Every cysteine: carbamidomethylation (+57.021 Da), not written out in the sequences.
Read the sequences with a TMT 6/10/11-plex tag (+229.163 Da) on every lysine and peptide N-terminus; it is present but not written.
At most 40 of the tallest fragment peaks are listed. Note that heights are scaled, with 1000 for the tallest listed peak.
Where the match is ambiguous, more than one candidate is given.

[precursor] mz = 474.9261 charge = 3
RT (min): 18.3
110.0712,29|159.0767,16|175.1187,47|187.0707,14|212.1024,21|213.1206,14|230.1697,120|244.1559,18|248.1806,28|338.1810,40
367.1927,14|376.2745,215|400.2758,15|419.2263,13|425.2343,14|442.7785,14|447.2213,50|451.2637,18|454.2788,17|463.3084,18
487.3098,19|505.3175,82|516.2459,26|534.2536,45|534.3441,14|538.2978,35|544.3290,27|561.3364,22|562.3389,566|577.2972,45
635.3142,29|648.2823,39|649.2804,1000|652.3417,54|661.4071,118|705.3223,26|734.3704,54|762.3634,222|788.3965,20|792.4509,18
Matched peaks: {"376.2745": "y1 +K", "505.3175": "y2 +E", "562.3389": "y3 +G", "661.4071": "y4 +V", "447.2213": "b2 +GC", "534.2536": "b3 +S", "649.2804": "b4 +D", "762.3634": "b5 +I", "487.3098": "y2-H2O", "244.1559": "y2-H2O^2+", "544.3290": "y3-H2O", "516.2459": "b3-H2O", "419.2263": "a2", "734.3704": "a5", "159.0767": "GE-CO internal", "187.0707": "GE internal", "230.1697": "whole tag"}
Putative peptide: GCSDIVGEK (prob. 99%)
PTMs: only the fixed ones | Backbone bonds with an ion: 7 of 8 | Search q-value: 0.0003 | Neutral mass: 1421.756 Da | Residues the ladder does not order: G1-C2

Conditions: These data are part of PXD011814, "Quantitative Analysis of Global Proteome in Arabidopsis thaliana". Sample origin: Arabidopsis thaliana. Sample details: material: seedling. The proteins had been digested by trypsin. Acquired on Q Exactive with HCD.